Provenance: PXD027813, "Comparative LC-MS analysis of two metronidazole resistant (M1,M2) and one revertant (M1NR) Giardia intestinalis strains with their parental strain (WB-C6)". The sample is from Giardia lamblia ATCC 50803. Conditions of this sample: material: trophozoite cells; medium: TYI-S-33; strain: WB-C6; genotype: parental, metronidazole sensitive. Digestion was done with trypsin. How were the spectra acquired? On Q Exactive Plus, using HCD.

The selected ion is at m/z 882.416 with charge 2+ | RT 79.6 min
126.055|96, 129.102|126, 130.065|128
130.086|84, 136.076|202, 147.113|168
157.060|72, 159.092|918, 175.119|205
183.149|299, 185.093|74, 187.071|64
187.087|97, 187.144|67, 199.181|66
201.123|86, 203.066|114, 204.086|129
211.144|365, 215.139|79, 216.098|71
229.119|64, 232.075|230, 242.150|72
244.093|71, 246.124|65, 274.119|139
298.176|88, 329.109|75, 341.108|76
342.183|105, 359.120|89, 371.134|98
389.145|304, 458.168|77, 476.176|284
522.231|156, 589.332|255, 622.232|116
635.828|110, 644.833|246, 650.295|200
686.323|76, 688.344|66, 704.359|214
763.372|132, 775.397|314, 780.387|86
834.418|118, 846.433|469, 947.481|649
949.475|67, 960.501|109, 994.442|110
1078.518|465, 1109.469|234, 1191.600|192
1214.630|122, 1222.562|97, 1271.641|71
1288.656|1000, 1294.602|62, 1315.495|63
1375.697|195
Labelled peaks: y1 +K 147.113; y5 589.332; y6 +D 704.359; y7 +A 775.397; y8 +A 846.433; y9 +T 947.481; y10 +M 1078.518; y11 +L 1191.600; y12 +P 1288.656; y12++ 644.833; y13 +S 1375.697; y13++ 688.344; b2 +SD 203.066; b3 +W 389.145; b4 +S 476.176; b6 +PL 686.323; y1-H2O 129.102; y1-NH3 130.086; y12-NH3 1271.641; y12-H2O++ 635.828; b3-H2O 371.134; b4-H2O 458.168; internal PL-CO 183.149; internal SP 185.093; internal AD 187.071; internal PL 211.144; internal QL 242.150; internal WS-CO 246.124; internal WS 274.119; internal SPL 298.176; internal PLM 342.183; immonium W 159.092
Peptide matches: {"SDWSPLMTAADSNQLK": 0.99}
Theoretical neutral mass: 1762.8196 Da | Explained intensity: 68% | Bonds covered: 11 of 15 | Taxon: Giardia intestinalis | Order taken from the database: S1-D2, S12-L15